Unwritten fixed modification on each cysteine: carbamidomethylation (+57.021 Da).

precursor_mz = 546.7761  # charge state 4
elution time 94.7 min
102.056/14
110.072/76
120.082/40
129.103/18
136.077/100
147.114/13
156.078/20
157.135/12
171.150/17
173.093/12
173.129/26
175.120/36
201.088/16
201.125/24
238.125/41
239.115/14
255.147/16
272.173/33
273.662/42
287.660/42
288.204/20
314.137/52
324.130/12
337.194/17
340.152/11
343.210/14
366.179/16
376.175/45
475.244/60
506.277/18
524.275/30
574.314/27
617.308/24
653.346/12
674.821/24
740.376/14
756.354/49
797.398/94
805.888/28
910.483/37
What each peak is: 102.056 -> immonium E, 110.072 -> immonium H, 120.082 -> immonium F, 136.077 -> immonium Y, 175.120 -> y1, 238.125 -> b4++, 239.115 -> b2, 255.147 -> y2-NH3, 272.173 -> y2, 287.660 -> b5++, 324.130 -> GEH internal, 337.194 -> b6++, 343.210 -> y3, 376.175 -> b3, 475.244 -> b4, 506.277 -> y4, 524.275 -> y9++, 574.314 -> b5, 617.308 -> y11++, 653.346 -> y5, 674.821 -> y12++, 740.376 -> y6, 756.354 -> y13++, 797.398 -> y7, 805.888 -> y14++, 910.483 -> y8
Best candidate: HTHVVVYDGEHLGSFYAPR
Reliability: very strong
Modified residues: none
Chemical formula: C100H142N28O28
Bond coverage: 16 of 18
Protein match: Thiosulfate sulfurtransferase (TST, Q16762)
Protein's organism: Homo sapiens
Precursor neutral mass: 2183.075 Da
Residues the ladder does not order: H1-T2, G9-E10

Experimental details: Taxon: Homo sapiens. Sample details: method: Q Exactive, LC-MS/MS. Fragmentation type: HCD.